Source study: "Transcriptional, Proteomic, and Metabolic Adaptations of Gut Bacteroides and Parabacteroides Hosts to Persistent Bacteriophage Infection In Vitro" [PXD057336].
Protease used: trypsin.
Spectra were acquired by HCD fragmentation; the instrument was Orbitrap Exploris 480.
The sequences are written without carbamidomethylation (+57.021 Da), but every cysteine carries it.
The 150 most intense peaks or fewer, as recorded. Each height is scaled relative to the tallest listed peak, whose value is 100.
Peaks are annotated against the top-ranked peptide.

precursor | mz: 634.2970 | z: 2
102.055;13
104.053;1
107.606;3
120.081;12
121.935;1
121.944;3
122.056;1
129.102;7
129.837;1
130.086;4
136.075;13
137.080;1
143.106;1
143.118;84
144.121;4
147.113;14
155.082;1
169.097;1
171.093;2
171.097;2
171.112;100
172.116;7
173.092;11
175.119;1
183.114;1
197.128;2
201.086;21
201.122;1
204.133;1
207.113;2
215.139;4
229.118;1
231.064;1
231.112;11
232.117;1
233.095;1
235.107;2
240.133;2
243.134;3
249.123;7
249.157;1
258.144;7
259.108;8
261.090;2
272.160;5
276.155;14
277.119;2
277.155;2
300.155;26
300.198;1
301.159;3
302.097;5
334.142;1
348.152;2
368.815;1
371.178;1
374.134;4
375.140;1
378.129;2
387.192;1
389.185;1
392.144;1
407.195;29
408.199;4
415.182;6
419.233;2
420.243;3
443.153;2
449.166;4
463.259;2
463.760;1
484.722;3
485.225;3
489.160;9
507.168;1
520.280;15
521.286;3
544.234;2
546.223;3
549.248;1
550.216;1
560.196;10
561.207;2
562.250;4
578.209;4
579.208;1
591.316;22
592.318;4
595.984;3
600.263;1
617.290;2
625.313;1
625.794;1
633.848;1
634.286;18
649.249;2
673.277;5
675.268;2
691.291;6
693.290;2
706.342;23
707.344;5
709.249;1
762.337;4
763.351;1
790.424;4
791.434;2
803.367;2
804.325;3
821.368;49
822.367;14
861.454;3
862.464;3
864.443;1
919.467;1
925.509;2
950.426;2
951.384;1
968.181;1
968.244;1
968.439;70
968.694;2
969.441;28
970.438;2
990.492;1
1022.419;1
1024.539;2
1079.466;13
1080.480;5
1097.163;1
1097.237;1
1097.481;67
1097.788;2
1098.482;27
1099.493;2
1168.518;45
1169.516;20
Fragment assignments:
147.11	y1 +K
276.16	y2 +E
407.20	y3 +M
520.28	y4 +L
591.32	y5 +A
706.34	y6 +D
821.37	y7 +D
968.44	y8 +F
484.72	y8 2+
1097.48	y9 +E
549.25	y9 2+
1168.52	y10 +A
171.11	b2 +VA
300.16	b3 +E
562.25	b5 +FD
129.10	y1-H2O
130.09	y1-NH3
258.14	y2-H2O
389.19	y3-H2O
803.37	y7-H2O
950.43	y8-H2O
1079.47	y9-H2O
544.23	b5-H2O
143.12	a2
272.16	a3
173.09	int. AE-CO
201.09	int. AE
233.10	int. ME-CO
249.12	int. EF-CO
259.11	int. EF-H2O
261.09	int. ME
277.12	int. EF
302.10	int. DDA
348.15	int. AEF
374.13	int. EFD-H2O
378.13	int. FDD
392.14	int. EFD
415.18	int. DDAL
449.17	int. FDDA
507.17	int. EFDD
102.06	immonium E
104.05	immonium M
120.08	immonium F
144.12	a2 iso1
172.12	b2 iso1
277.16	y2 iso1
301.16	b3 iso1
375.14	int. EFD-H2O iso1
408.20	y3 iso1
485.23	y8 2+ iso1
521.29	y4 iso1
592.32	y5 iso1
707.34	y6 iso1
822.37	y7 iso1
969.44	y8 iso1
970.44	y8 iso2
1098.48	y9 iso1
1099.49	y9 iso2
1169.52	y10 iso1
Top candidate: VAEFDDALMEK
Match confidence: confident, 99%
PTMs: none
Molecular formula: C55H86N12O20S
Monoisotopic mass: 1266.5802 Da
Mass error: -0.6 ppm
Order taken from the database: none